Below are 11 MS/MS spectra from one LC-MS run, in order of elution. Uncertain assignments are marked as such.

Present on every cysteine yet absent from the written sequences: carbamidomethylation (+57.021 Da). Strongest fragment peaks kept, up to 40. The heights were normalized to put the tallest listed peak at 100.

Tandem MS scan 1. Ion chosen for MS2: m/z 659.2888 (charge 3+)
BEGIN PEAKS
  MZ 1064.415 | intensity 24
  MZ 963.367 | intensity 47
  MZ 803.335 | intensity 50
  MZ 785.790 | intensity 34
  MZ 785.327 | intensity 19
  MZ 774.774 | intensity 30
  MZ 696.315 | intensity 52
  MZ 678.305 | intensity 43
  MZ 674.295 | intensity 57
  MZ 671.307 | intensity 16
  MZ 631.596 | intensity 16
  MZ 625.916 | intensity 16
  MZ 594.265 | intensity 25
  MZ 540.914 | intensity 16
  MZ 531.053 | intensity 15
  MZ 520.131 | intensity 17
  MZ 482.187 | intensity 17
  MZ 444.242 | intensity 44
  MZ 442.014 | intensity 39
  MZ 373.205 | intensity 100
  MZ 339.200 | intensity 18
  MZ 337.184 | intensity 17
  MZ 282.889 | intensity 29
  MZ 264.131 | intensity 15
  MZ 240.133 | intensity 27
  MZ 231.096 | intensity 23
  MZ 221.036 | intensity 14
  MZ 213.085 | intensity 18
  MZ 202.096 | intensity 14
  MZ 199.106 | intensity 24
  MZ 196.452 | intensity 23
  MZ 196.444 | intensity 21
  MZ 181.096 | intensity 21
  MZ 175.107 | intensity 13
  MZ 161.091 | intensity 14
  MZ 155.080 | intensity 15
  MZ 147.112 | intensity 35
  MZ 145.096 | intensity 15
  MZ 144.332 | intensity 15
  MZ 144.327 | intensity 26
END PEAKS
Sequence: EEEKPTPTTCEDDAPEK (prob. 0.90)
Labelled peaks: 147.112 y1 +K, 373.205 y3 +PE, 444.242 y4 +A, 674.295 y6 +DD, 803.335 y7 +E, 963.367 y8 +C, 482.187 y8 2+, 1064.415 y9 +T, 785.327 y7-H2O, 696.315 b6-H2O, 231.096 a2, 181.096 int. PT-H2O, 199.106 int. PT, 520.131 int. CEDD

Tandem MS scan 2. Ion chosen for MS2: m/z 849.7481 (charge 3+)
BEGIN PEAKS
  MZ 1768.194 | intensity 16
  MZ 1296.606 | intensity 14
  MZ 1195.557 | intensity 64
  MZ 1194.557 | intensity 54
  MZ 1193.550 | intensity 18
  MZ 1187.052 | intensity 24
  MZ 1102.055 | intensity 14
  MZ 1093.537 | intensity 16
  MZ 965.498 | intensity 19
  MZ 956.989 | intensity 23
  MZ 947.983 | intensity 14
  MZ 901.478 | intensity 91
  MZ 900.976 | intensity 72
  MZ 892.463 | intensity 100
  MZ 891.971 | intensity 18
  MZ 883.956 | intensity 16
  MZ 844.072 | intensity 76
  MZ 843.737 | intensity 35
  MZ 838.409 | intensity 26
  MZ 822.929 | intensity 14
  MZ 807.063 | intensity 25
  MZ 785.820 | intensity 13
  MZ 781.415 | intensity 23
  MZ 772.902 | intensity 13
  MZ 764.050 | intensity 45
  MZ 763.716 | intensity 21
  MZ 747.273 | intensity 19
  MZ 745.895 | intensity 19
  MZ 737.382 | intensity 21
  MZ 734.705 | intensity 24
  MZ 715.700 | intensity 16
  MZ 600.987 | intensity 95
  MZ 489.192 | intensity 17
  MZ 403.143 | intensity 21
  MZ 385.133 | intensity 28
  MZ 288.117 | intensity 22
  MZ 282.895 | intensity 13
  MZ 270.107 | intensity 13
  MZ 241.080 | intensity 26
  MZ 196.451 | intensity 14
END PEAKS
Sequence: (+42.01)-SESGSQEPAAAPNGSSRPRPPVGNR (prob. 0.90)
Labelled peaks: 745.895 y14 2+, 781.415 y15 2+ +A, 900.976 y18 2+ +PAA, 965.498 y19 2+ +E, 734.705 y22 3+ +GSQ, 763.716 y23 3+ +S, 403.143 b4, 747.273 b7 +SQE, 1187.052 b24 2+, 737.382 y14-NH3 2+, 772.902 y15-NH3 2+, 891.971 y18-H2O 2+, 892.463 y18-NH3 2+, 956.989 y19-NH3 2+, 241.080 b2-H2O, 385.133 b4-H2O, 843.737 precursor-H2O 3+, 844.072 precursor-NH3 3+, 764.050 y23 3+ M+1, 901.478 y18 2+ M+1

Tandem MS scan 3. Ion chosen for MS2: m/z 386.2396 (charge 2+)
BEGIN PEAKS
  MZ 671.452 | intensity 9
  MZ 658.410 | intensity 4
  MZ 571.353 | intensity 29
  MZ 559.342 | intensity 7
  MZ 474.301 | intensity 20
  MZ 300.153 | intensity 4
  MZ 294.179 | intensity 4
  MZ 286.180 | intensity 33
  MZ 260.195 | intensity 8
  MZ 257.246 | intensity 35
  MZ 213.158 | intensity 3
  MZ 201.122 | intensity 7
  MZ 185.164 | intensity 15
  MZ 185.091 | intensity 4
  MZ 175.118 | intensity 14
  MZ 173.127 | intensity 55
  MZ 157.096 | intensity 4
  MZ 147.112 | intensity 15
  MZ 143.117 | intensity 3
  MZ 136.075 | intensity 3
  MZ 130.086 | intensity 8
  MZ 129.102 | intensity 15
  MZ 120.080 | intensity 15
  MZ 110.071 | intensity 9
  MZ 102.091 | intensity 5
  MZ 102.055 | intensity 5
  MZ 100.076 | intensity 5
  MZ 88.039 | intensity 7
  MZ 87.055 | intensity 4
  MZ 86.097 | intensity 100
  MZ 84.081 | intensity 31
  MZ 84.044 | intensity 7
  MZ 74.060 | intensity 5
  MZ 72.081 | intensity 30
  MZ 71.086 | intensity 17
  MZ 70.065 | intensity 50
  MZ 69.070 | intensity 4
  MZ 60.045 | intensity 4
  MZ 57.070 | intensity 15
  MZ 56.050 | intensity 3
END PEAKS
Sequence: SIPSVLR (prob. 0.65)
Labelled peaks: 175.118 y1 +R, 474.301 y4 +SVL, 571.353 y5 +P, 286.180 y5 2+, 201.122 b2 +SI, 60.045 a1, 173.127 a2, 157.096 int. PS-CO, 185.091 int. PS, 185.164 int. VL-CO, 213.158 int. VL, 70.065 Imm-P, 72.081 Imm-V, 86.097 Imm-L/I

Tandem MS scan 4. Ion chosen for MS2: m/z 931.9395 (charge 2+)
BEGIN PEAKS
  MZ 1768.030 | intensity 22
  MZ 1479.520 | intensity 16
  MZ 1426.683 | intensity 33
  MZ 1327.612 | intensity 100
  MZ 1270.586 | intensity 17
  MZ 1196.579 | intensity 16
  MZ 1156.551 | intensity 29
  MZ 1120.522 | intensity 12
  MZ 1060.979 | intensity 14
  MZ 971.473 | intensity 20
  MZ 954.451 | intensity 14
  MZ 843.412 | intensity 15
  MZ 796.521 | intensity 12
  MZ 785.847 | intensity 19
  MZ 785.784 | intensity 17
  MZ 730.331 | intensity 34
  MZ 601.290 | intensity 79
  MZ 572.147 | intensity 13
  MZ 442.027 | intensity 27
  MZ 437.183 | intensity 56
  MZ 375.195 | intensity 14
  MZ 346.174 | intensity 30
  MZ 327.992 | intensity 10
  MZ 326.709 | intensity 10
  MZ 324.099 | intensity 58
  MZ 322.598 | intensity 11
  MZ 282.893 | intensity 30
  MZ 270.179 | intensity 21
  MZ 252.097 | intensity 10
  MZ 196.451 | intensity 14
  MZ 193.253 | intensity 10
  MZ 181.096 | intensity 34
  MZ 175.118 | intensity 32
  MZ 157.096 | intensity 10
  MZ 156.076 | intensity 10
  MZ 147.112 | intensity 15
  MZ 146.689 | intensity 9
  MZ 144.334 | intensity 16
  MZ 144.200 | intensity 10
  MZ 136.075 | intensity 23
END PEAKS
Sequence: YCLVGNGQQIEPEAER (prob. 0.99)
Labelled peaks: 175.118 y1 +R, 375.195 y3 +AE, 601.290 y5 +PE, 730.331 y6 +E, 843.412 y7 +I, 971.473 y8 +Q, 1156.551 y10 +GQ, 1270.586 y11 +N, 1327.612 y12 +G, 1426.683 y13 +V, 324.099 b2 +YC, 437.183 b3 +L, 954.451 y8-NH3, 157.096 int. VG, 270.179 int. LVG, 136.075 Imm-Y

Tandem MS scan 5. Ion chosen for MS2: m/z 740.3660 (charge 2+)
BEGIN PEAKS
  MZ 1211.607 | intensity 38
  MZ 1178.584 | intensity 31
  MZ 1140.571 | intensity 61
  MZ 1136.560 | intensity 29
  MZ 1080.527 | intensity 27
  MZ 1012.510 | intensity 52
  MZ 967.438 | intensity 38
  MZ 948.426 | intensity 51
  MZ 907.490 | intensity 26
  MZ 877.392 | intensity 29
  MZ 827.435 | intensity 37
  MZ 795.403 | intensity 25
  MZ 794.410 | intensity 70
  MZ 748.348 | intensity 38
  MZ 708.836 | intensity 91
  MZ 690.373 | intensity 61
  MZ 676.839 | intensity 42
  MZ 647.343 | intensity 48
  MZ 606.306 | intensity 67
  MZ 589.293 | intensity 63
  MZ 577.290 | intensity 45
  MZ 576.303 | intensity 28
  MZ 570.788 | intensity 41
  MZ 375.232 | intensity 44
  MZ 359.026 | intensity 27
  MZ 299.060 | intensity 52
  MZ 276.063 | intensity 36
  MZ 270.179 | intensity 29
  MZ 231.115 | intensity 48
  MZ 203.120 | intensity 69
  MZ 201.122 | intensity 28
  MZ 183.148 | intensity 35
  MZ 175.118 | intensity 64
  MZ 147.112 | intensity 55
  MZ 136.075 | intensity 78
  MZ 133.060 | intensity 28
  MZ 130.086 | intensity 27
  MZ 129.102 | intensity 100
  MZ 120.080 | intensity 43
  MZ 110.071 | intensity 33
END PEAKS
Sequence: GTGQNDLFASVSQR (prob. 0.90)
Labelled peaks: 175.118 y1 +R, 576.303 y5, 647.343 y6 +A, 794.410 y7 +F, 907.490 y8 +L, 1136.560 y10 +ND, 120.080 Imm-F
Probable co-eluting peptide: LGVAGAGQHISDSLR, charge 2, m/z 740.90; its peaks: 270.179 b3, 375.232 y3, 577.290 y5, 690.373 y6, 827.435 y7, 1012.510 y9, 1140.571 y11, 1211.607 y12

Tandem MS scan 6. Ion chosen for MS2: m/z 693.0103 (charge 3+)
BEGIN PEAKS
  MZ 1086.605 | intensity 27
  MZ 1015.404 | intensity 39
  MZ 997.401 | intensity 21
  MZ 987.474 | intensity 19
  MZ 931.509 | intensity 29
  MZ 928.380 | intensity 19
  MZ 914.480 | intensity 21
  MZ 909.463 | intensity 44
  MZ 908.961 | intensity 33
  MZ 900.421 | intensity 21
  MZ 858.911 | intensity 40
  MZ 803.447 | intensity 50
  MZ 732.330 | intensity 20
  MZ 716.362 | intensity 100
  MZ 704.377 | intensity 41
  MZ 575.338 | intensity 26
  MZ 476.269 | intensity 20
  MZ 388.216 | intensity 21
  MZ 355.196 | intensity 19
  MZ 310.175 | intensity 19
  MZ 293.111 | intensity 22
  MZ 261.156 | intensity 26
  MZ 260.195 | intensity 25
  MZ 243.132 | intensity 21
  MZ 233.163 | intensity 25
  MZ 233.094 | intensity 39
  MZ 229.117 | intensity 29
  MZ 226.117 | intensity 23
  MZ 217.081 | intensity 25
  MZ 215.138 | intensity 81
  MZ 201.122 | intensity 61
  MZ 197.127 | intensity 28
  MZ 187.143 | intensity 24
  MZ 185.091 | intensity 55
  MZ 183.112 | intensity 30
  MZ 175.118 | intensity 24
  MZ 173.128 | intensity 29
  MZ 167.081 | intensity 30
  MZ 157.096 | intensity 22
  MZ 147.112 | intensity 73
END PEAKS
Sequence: EMAEERAESLQVEVDTLK (prob. 0.90)
Labelled peaks: 147.112 y1 +K, 260.195 y2 +L, 476.269 y4 +DT, 575.338 y5 +V, 704.377 y6 +E, 803.447 y7 +V, 931.509 y8 +Q, 908.961 y16 2+, 914.480 y8-NH3, 928.380 b8-H2O, 1015.404 b9-H2O, 233.094 a2, 909.463 y16 2+ M+1

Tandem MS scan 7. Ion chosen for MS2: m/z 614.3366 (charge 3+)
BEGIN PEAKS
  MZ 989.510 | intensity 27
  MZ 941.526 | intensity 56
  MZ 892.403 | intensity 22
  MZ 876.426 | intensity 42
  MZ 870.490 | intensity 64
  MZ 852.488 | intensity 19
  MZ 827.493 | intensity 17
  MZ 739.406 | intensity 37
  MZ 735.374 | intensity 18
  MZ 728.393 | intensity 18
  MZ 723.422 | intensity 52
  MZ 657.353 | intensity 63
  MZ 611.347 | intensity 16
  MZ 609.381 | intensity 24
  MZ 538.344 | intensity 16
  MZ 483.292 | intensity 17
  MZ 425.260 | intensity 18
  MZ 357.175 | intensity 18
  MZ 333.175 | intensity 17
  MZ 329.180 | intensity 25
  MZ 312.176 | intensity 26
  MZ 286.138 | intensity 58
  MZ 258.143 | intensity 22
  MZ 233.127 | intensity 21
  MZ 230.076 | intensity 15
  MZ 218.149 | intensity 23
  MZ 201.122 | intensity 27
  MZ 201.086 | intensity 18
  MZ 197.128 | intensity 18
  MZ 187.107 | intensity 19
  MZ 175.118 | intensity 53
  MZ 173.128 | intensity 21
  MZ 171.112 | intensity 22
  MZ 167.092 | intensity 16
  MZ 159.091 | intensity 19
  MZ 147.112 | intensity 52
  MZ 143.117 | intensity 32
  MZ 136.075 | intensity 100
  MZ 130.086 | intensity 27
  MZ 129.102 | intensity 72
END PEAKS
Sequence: KPVSAQQLLDSDIIDAK (prob. 0.99)
Labelled peaks: 147.112 y1 +K, 218.149 y2 +A, 333.175 y3 +D, 167.092 y3 2+, 876.426 y8, 989.510 y9 +L, 483.292 b5, 611.347 b6 +Q, 739.406 b7 +Q, 852.488 b8 +L, 129.102 y1-H2O, 130.086 y1-NH3, 201.122 y2-NH3, 258.143 int. VSA

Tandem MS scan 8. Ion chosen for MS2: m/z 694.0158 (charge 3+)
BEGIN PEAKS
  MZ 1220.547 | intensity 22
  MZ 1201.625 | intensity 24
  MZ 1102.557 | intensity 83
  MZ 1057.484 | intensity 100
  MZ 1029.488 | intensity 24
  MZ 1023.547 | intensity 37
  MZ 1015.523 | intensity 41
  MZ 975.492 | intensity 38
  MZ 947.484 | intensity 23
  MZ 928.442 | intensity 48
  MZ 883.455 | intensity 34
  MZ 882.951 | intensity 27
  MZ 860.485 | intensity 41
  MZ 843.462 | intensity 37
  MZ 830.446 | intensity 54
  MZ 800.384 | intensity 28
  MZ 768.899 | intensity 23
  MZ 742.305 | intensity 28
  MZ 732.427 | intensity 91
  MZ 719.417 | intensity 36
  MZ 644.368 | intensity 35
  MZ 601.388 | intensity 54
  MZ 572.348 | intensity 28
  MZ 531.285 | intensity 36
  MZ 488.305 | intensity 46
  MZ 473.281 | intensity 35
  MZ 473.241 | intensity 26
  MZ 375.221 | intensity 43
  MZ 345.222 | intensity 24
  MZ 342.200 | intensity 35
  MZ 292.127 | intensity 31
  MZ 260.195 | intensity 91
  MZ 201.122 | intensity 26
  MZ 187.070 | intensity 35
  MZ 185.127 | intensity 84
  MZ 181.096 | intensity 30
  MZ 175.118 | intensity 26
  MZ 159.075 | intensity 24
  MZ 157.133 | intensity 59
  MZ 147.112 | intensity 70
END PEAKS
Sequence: ADLERQSQEYQMLLDIK (prob. 0.99)
Labelled peaks: 147.112 y1 +K, 260.195 y2 +I, 375.221 y3 +D, 488.305 y4 +L, 601.388 y5 +L, 732.427 y6 +M, 860.485 y7 +Q, 1023.547 y8 +Y, 947.484 y15 2+, 187.070 b2 +AD, 800.384 b7, 928.442 b8 +Q, 1057.484 b9 +E, 1220.547 b10 +Y, 843.462 y7-NH3, 159.075 a2, 1029.488 a9, 292.127 int. YQ, 342.200 int. LLD, 473.241 int. MLLD

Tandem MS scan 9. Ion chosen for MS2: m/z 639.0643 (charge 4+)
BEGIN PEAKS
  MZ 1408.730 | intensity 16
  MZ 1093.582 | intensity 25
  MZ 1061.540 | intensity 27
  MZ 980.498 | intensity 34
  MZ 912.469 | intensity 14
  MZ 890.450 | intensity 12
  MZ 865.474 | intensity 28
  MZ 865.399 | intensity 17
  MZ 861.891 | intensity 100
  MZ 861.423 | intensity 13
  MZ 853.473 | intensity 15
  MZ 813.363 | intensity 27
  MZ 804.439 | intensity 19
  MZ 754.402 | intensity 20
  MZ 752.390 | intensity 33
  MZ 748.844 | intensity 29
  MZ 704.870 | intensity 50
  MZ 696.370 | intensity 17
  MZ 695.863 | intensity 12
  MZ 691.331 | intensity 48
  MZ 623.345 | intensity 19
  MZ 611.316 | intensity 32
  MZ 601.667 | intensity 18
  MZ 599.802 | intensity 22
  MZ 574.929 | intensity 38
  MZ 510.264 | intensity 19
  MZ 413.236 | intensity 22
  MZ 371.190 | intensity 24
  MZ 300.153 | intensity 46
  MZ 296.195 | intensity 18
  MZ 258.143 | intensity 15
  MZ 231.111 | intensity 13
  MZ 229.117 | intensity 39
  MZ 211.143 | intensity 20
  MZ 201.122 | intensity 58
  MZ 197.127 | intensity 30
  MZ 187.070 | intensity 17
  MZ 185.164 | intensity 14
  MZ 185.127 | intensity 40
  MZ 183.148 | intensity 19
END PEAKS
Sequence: DAIALFTVPEDCPIGLHEDRER (prob. 0.90)
Labelled peaks: 611.316 y10 2+, 691.331 y11 2+ +C, 748.844 y12 2+ +D, 813.363 y13 2+ +E, 861.891 y14 2+ +P, 574.929 y14 3+, 187.070 b2 +DA, 300.153 b3 +I, 371.190 b4 +A
Probable co-eluting peptide: LALDLEIATYR, charge 2, m/z 639.36; its peaks: 185.127 b2, 413.236 b4, 510.264 y4, 623.345 y5, 752.390 y6, 865.474 y7, 980.498 y8, 1093.582 y9

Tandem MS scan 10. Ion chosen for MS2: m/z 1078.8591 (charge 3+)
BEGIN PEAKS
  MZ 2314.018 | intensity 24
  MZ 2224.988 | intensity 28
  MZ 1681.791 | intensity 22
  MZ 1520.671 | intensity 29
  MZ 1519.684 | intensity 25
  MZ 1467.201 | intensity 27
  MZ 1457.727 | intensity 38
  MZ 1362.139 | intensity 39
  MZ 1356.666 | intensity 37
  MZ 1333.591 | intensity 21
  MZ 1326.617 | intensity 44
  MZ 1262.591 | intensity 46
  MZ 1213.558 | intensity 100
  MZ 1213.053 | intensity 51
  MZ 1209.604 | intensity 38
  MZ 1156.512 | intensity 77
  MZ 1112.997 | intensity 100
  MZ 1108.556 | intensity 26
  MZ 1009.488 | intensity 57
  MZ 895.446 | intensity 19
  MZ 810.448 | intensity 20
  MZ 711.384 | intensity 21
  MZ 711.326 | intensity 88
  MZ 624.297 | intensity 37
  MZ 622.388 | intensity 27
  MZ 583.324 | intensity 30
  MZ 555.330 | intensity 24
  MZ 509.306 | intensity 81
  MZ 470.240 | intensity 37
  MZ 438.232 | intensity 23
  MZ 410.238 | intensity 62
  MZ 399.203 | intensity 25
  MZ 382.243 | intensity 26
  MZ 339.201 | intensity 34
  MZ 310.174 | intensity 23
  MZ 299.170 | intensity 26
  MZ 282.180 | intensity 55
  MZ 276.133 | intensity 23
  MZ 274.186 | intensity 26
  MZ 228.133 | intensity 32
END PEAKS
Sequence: GMLPLAGAVISPSDEDSHTFTVNAISGEQYK (prob. 0.99)
Labelled peaks: 310.174 y2 +YK, 438.232 y3 +Q, 624.297 y5 +GE, 711.326 y6 +S, 895.446 y8 +AI, 1009.488 y9 +N, 1108.556 y10 +V, 1209.604 y11 +T, 1356.666 y12 +F, 1457.727 y13 +T, 2224.988 y20, 1112.997 y20 2+, 1156.512 y21 2+ +S, 1213.053 y22 2+ +I, 1262.591 y23 2+ +V, 1326.617 y25 2+ +GA, 1362.139 y26 2+ +A, 1467.201 y28 2+ +PL, 399.203 b4, 583.324 b6 +LA, 711.384 b8 +GA, 810.448 b9 +V, 555.330 a6, 228.133 int. GAV, 282.180 int. PLA, 299.170 int. NAI, 339.201 int. PLAG, 410.238 int. PLAGA, 509.306 int. PLAGAV, 1213.558 y22 2+ M+1

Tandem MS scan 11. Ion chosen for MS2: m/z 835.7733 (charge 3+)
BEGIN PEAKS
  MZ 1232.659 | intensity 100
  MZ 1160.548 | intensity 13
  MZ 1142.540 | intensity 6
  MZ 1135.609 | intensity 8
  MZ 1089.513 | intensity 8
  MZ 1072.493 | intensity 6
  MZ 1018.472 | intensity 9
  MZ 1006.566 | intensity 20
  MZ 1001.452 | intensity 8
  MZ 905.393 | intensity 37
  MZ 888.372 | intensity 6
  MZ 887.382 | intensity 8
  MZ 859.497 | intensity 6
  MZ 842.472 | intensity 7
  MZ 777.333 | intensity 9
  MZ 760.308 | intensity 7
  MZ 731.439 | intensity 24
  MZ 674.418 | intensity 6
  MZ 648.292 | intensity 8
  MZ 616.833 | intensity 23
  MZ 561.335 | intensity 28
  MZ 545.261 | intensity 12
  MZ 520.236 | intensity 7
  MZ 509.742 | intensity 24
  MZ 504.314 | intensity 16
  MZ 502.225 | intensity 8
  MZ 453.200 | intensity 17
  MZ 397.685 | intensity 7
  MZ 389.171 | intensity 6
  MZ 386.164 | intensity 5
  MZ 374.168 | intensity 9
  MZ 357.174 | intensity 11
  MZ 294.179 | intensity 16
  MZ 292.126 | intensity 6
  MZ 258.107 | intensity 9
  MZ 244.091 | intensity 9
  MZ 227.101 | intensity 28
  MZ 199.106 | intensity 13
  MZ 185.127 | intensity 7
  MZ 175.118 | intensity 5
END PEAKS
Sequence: QDIYQEQLAAIPEFQGLGPLFK (prob. 0.99)
Labelled peaks: 294.179 y2 +FK, 504.314 y4 +PL, 561.335 y5 +G, 674.418 y6 +L, 731.439 y7 +G, 859.497 y8 +Q, 1006.566 y9 +F, 1135.609 y10 +E, 1232.659 y11 +P, 616.833 y11 2+, 244.091 b2 +QD, 357.174 b3 +I, 520.236 b4 +Y, 648.292 b5 +Q, 777.333 b6 +E, 905.393 b7 +Q, 1018.472 b8 +L, 1089.513 b9 +A, 1160.548 b10 +A, 842.472 y8-NH3, 502.225 b4-H2O, 760.308 b6-NH3, 887.382 b7-H2O, 888.372 b7-NH3, 1001.452 b8-NH3, 1072.493 b9-NH3, 1142.540 b10-H2O, 185.127 int. LA, 199.106 int. PE-CO, 227.101 int. PE, 258.107 int. QE, 292.126 int. YQ, 374.168 int. PEF, 386.164 int. QEQ

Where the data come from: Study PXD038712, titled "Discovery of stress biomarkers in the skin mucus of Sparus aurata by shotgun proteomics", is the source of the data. Derived from Sparus aurata. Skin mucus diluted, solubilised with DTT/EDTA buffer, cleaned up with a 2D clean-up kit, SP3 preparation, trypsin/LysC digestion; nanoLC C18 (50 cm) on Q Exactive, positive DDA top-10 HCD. The sample: material: skin mucus; treatment: hypoxia. Enzyme: trypsin. The mass spectrometer was Q Exactive.